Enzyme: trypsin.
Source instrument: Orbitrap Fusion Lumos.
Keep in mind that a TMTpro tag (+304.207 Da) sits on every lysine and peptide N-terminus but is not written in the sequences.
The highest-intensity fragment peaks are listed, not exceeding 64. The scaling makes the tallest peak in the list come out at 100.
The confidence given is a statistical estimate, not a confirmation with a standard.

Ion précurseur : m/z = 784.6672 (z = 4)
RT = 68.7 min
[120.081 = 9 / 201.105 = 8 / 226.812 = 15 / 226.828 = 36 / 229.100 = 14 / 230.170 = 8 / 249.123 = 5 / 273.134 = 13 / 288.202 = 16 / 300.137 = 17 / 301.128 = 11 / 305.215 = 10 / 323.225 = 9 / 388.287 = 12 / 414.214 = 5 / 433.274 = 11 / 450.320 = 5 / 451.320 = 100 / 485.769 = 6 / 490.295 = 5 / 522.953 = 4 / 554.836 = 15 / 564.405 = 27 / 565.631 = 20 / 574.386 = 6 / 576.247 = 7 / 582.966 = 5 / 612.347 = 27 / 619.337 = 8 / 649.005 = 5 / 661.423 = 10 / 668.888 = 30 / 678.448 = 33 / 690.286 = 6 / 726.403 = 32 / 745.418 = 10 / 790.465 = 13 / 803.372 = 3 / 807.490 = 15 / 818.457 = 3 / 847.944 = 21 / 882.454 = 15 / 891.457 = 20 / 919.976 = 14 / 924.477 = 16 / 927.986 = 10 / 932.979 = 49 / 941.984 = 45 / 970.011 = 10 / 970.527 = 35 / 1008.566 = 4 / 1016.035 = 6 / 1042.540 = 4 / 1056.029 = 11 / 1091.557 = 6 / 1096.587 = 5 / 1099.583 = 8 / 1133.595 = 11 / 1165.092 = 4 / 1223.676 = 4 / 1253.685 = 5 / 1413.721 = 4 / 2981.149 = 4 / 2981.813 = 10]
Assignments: y_1 +K at 451.320 | y_2 +I at 564.405 | y_3 +N at 678.448 | y_4 +E at 807.490 | y_8 at 1253.685 | b_1 +Q at 433.274 | b_2 +G at 490.295 | b_3 +E at 619.337 | b_5^2 +GK at 554.836 | b_6 +D at 1223.676 | b_6^2 at 612.347 | b_7^2 +L at 668.888 | b_8^2 +N[Deamidated] at 726.403 | b_10^2 +NE at 847.944 | b_11^2 +S at 891.457 | b_12^2 +T at 941.984 | b_14^2 +PM at 1056.029 | b_15^2 +A at 1091.557 | b_16^2 +F at 1165.092 | y_3-NH3 at 661.423 | y_4-NH3 at 790.465 | y_6-NH3 at 1008.566 | b_11-H2O^2 at 882.454 | b_12-H2O^2 at 932.979 | int(PM-CO) at 201.105 | int(PM) at 229.100 | int(PMA) at 300.137 | int(PMAFE) at 576.247 | immonium F at 120.081 | tag ion at 305.215
Interpretation: QGEGKDLN[Deamidated]NESTPMAFENIK (prob. 95%); QGEGKDLNN[Deamidated]ESTPMAFENIK (prob. 5%)
The doubt is over which residue is modified.
Mods: deamidation on N8
Elemental formula: C117[13C]21H222N28[15N]6O45S
Matched intensity: 63%
Backbone bonds with an ion: 16 of 19